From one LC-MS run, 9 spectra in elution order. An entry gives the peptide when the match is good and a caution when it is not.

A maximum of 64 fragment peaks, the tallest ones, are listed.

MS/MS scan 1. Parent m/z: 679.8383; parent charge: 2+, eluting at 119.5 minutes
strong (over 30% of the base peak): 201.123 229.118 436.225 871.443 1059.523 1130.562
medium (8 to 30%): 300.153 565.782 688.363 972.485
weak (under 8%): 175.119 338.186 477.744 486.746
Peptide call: DIASTPH(cam)ELYR
How sure: 40%
Runners-up: DIASTPHE(cam)LYR (prob. 35%)
Peaks accounted for, assuming the first: 175.119 = y1, 201.123 = a2, 229.118 = b2, 300.153 = b3, 338.186 = y2, 436.225 = y6++, 477.744 = y7-H2O++, 486.746 = y7++, 565.782 = y9++, 871.443 = y6, 972.485 = y7, 1059.523 = y8, 1130.562 = y9

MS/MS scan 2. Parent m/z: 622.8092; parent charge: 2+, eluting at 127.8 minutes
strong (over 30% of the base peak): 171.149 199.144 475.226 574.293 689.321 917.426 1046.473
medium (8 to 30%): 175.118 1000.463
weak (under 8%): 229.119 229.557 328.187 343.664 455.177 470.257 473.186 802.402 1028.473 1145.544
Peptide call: VVES(fo)LDVGQDR
How sure: 90%
Elemental formula: C51H85N15O21
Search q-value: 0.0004
From protein: Collagen alpha-3(VI) chain (COL6A3, P12111)
Peaks accounted for: 171.149 = a2, 175.118 = y1, 199.144 = b2, 229.119 = internal VE, 328.187 = b3, 473.186 = internal ES(fo)LD, 475.226 = y4, 574.293 = y5, 689.321 = y6, 802.402 = y7, 917.426 = y8, 1028.473 = y9-H2O, 1046.473 = y9, 1145.544 = y10

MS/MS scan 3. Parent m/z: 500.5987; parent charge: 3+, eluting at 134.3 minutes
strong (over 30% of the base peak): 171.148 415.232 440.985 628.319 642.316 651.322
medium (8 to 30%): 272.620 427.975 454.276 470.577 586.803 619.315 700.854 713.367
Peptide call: VVES(fo)LDVGQDRVR
How sure: 40%
Peaks accounted for: 171.148 = a2, 415.232 = y7++, 586.803 = y10++, 642.316 = y11-H2O++, 651.322 = y11++, 700.854 = y12++, 713.367 = y6-NH3

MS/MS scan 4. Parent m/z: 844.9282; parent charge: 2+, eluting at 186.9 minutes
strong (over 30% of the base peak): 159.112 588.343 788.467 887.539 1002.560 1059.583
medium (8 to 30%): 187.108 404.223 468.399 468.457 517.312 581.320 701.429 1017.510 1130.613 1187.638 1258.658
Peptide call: SVEDAQD(cam)VSLALTQR
How sure: 50%
Runners-up: SVED(cam)AQDVSLALTQR (prob. 10%); SVE(cam)DAQDVSLALTQR (prob. 10%)
Peaks accounted for, assuming the first: 159.112 = a2, 187.108 = b2, 404.223 = y3, 517.312 = y4, 588.343 = y5, 701.429 = y6, 788.467 = y7, 887.539 = y8, 1059.583 = y9, 1187.638 = y10, 1258.658 = y11

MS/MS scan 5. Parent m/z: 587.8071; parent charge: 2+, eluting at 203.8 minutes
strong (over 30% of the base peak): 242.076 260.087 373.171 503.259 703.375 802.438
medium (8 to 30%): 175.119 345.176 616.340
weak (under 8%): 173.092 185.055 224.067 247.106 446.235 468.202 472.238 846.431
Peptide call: (fo)-SSGIVSLGVGDR
How sure: 85%
Elemental formula: C48H83N15O19
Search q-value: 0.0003
From protein: Collagen alpha-3(VI) chain (COL6A3, P12111)
Peaks accounted for: 175.119 = y1, 185.055 = b2-H2O, 242.076 = b3-H2O, 260.087 = b3, 345.176 = a4, 373.171 = b4, 446.235 = y4, 472.238 = b5, 503.259 = y5, 616.340 = y6, 703.375 = y7, 802.438 = y8

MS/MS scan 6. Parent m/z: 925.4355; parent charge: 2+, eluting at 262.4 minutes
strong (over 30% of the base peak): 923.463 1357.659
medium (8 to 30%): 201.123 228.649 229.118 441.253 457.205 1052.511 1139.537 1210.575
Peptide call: EVYTFASEPND(cam)VFFK
How sure: 70%
Peaks accounted for: 201.123 = a2, 229.118 = b2, 441.253 = y3, 923.463 = y7, 1052.511 = y8, 1139.537 = y9, 1210.575 = y10, 1357.659 = y11

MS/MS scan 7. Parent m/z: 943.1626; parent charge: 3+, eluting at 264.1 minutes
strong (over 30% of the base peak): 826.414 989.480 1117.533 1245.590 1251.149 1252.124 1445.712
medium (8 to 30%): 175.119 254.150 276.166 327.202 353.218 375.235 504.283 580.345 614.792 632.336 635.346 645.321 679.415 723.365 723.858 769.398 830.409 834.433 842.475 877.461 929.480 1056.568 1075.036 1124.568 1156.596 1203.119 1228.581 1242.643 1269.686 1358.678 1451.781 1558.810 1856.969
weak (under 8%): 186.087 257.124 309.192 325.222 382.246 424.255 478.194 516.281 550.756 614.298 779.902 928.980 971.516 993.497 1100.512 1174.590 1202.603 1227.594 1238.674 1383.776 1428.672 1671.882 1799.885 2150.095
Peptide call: (fo)-GLKPGVVYEGQLISIQQYGHQEVTR
How sure: 80%
Peaks accounted for: 175.119 = y1, 186.087 = internal GQ, 254.150 = internal PGV, 257.124 = internal QQ, 276.166 = y2, 309.192 = b3-H2O, 327.202 = b3, 353.218 = internal PGVV, 375.235 = y3, 382.246 = internal KPGV, 424.255 = b4, 478.194 = internal YEGQ, 504.283 = y4, 516.281 = internal PGVVY, 550.756 = y9-NH3++, 580.345 = b6, 614.298 = y10-H2O++, 614.792 = y10-NH3++, 632.336 = y5, 635.346 = b12++, 645.321 = internal PGVVYE, 679.415 = b7, 723.365 = y12++, 769.398 = y6, 779.902 = y13++, 826.414 = y7, 834.433 = y22+++, 842.475 = b8, 928.980 = y16++, 929.480 = y16++ 13C, 971.516 = b9, 989.480 = y8, 993.497 = y17++, 1075.036 = y18++, 1100.512 = y9-NH3, 1117.533 = y9, 1124.568 = y19++, 1156.596 = b11, 1202.603 = y21++, 1227.594 = y10-H2O, 1228.581 = y10-NH3, 1242.643 = y22-NH3++, 1245.590 = y10, 1251.149 = y22++, 1269.686 = b12, 1358.678 = y11, 1428.672 = y12-NH3, 1445.712 = y12, 1451.781 = b14-H2O, 1558.810 = y13, 1671.882 = y14, 1856.969 = y16

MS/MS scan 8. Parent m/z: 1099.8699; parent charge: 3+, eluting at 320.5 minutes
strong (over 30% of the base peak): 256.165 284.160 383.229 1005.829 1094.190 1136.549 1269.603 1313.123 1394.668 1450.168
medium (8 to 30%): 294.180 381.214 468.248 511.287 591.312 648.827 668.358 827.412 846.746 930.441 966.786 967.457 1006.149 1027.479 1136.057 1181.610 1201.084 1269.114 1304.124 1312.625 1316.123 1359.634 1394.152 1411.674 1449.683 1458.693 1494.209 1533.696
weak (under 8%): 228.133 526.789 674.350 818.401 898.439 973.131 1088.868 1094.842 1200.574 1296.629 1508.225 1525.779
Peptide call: (fo)-VGVVQYSHEGTFEAIQLDDERIDSLSSFK
How sure: 90%
Elemental formula: C145H221N37O51
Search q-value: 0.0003
From protein: Collagen alpha-2(VI) chain (COL6A2, P12110)
Peaks accounted for: 228.133 = internal VQ, 256.165 = a3, 284.160 = b3, 294.180 = y2, 381.214 = y3, 383.229 = b4, 468.248 = y4, 511.287 = b5, 526.789 = y9++, 591.312 = y10++, 648.827 = y11++, 668.358 = y6, 674.350 = b6, 818.401 = y14-NH3++, 898.439 = b8, 1027.479 = b9, 1094.190 = p-NH3+++, 1136.057 = y20++, 1136.549 = y20++ 13C, 1181.610 = y10, 1200.574 = y21++, 1269.114 = y22++, 1296.629 = y11, 1304.124 = y23-NH3++, 1312.625 = y23++, 1394.152 = y24++, 1411.674 = y12, 1449.683 = y25-NH3++, 1450.168 = b26-H2O++, 1494.209 = b27-NH3++

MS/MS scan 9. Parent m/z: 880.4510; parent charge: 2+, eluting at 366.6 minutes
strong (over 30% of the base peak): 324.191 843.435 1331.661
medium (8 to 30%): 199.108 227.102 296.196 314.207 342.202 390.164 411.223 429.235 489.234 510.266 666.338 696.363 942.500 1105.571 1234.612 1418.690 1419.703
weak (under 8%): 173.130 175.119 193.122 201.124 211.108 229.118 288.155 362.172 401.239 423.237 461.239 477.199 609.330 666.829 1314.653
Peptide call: (fo)-ISLSPEYVFSVSTFR
How sure: 65%
Runners-up: IS(fo)LSPEYVFSVSTFR (prob. 20%)
From protein: Collagen alpha-3(VI) chain (COL6A3, P12111)
Peaks accounted for, assuming the first: 175.119 = y1, 199.108 = internal PE-CO, 201.124 = a2, 211.108 = b2-H2O, 227.102 = internal PE, 229.118 = b2, 288.155 = internal SLS, 314.207 = a3, 324.191 = b3-H2O, 342.202 = b3, 390.164 = internal PEY, 401.239 = a4, 411.223 = b4-H2O, 423.237 = y3, 429.235 = b4, 477.199 = internal SPEY, 489.234 = internal PEYV, 510.266 = y4, 609.330 = y5, 666.338 = y11++, 696.363 = y6, 843.435 = y7, 942.500 = y8, 1105.571 = y9, 1234.612 = y10, 1314.653 = y11-NH3, 1331.661 = y11, 1418.690 = y12, 1419.703 = y12 13C

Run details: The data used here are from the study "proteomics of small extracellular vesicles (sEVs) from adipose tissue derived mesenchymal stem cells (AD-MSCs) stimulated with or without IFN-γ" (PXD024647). Sampled organism(s): Homo sapiens. The study asks how interferon-gamma pre-conditioning of human adipose tissue-derived mesenchymal stem cells changes the protein cargo of their small extracellular vesicles, which are tested as a therapy for liver cirrhosis. Vesicles from unstimulated and IFN-gamma-stimulated cells were compared by label-free proteomics, one preparation per condition. Sample conditions: strain: adipose tissue-derived mesenchymal stem cells (passage 4); material: small extracellular vesicles from culture supernatant; treatment: none (control); medium: serum-free advanced DMEM with GlutaMAX; time: 48 h conditioning; extract: ultracentrifugation-enriched small extracellular vesicles, tryptic digest. The proteins had been digested by trypsin. The measurements were made on Q Exactive HF.